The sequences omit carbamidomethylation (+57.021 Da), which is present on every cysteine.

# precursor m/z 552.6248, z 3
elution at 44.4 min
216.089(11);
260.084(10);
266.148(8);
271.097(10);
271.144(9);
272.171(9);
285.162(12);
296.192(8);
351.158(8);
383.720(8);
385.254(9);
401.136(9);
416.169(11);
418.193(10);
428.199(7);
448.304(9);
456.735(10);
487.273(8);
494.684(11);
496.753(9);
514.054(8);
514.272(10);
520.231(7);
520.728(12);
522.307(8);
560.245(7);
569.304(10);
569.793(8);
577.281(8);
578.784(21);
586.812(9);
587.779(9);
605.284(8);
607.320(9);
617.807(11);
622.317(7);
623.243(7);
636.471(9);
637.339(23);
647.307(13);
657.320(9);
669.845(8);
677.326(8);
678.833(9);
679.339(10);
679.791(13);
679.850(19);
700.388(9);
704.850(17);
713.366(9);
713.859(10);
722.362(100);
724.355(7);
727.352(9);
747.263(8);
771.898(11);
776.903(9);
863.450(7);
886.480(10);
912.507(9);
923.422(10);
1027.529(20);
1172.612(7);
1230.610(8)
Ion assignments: 272.171 [y2]; 385.254 [y3]; 514.272 [y8++]; 522.307 [y4]; 578.784 [y9++]; 637.339 [y5]; 669.845 [y11-H2O++]; 713.366 [y12-H2O++]; 722.362 [y12++]; 771.898 [y13++]; 912.507 [y7]; 1027.529 [y8]
Candidate: LVSSIEDFKDHIPR
ID confidence: confident
Chemical formula: C74H118N20O23
Mass error: -9.2 ppm
Intensity explained: 32%
Backbone bonds with an ion: 9 of 13
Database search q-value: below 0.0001
From protein: Nck-associated protein 1 (NCKAP1, Q9Y2A7)
Organism: Homo sapiens
Neutral mass: 1654.853 Da
Peptide ends: one end was not made by the enzyme
Residues whose order the peaks leave open: S3-I5, F8-K9, P13-R14

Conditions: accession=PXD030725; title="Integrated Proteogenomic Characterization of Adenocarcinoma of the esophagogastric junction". Biological source: Homo sapiens. Cleaved with trypsin. Data acquired on autoflex.